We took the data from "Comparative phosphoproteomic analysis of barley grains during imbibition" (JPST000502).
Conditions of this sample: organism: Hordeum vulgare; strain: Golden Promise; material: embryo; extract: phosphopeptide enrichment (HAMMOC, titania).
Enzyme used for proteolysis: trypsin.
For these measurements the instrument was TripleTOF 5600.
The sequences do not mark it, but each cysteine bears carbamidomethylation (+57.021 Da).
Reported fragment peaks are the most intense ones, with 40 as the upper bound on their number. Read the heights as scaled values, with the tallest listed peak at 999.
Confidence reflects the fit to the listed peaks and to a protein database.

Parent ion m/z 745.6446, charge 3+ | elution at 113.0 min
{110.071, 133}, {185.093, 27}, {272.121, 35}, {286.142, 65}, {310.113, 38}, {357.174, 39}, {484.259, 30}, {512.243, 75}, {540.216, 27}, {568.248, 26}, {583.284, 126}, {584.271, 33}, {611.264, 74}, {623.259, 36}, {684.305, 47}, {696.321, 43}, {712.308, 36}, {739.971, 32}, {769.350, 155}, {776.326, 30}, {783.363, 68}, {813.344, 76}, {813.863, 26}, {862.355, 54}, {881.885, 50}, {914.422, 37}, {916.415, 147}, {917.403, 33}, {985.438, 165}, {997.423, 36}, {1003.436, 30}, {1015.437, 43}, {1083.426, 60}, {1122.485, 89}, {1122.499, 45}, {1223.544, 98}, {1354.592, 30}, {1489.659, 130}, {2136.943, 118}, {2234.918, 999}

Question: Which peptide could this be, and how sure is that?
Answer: TTTAHGDVMTHS(+79.97)FGEGYSTR (0.98)

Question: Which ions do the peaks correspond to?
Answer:
583.284 y(5)
769.350 y(7)
916.415 y(8)
1083.426 y(9)
776.326 y(13)++
862.355 y(15)++
512.243 b(5)
684.305 b(7)
783.363 b(8)
914.422 b(9)
1015.437 b(10)
985.438 y(9)-H3PO4
1122.499 y(10)-H3PO4
1223.544 y(11)-H3PO4
1354.592 y(12)-H3PO4
813.344 y(15)-H3PO4++
881.885 y(16)-H3PO4++
917.403 y(17)-H3PO4++
185.093 b(2)-H2O
286.142 b(3)-H2O
357.174 b(4)-H2O
997.423 b(10)-H2O
611.264 b(12)-H3PO4++
739.971 parent-NH3+++
2234.918 parent
310.113 int. HGD
110.071 Imm-H